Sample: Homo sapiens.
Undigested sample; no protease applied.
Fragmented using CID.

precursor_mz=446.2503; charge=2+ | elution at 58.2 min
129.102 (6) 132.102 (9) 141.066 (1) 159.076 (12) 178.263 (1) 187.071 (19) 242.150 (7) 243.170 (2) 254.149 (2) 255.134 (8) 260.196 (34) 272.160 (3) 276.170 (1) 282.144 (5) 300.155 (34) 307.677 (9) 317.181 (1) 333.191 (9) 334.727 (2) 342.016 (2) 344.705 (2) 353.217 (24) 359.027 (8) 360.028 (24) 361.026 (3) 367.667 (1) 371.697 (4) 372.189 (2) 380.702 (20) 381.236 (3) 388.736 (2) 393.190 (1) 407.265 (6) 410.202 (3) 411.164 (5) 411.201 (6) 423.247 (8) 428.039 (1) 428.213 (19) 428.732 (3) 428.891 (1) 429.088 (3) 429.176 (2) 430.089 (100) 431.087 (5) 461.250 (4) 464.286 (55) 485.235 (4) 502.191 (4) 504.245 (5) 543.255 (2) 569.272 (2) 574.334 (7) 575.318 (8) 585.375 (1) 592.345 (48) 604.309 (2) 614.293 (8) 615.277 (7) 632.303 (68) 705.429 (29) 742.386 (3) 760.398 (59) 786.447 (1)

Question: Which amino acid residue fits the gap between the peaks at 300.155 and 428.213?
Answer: They sit 128.058 apart, and that matches glutamine (Q) (residue mass 128.059).

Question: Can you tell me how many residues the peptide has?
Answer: A total of 8 residues.

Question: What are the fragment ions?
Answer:
- 132.102: y1 +I
- 260.196: y2 +K
- 407.265: y3 +F
- 464.286: y4 +G
- 592.345: y5 +Q
- 705.429: y6 +L
- 353.217: y6 2+
- 388.736: y7 2+ +A
- 187.071: b2 +DA
- 300.155: b3 +L
- 428.213: b4 +Q
- 485.235: b5 +G
- 632.303: b6 +F
- 760.398: b7 +K
- 380.702: b7 2+
- 243.170: y2-NH3
- 575.318: y5-NH3
- 344.705: y6-NH3 2+
- 282.144: b3-H2O
- 410.202: b4-H2O
- 614.293: b6-H2O
- 615.277: b6-NH3
- 742.386: b7-H2O
- 371.697: b7-H2O 2+
- 372.189: b7-NH3 2+
- 159.076: a2
- 272.160: a3
- 604.309: a6
- 242.150: LQ internal
- 276.170: FK internal
- 333.191: GFK internal
- 461.250: QGFK internal

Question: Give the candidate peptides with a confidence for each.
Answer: DALQGFKI 0.99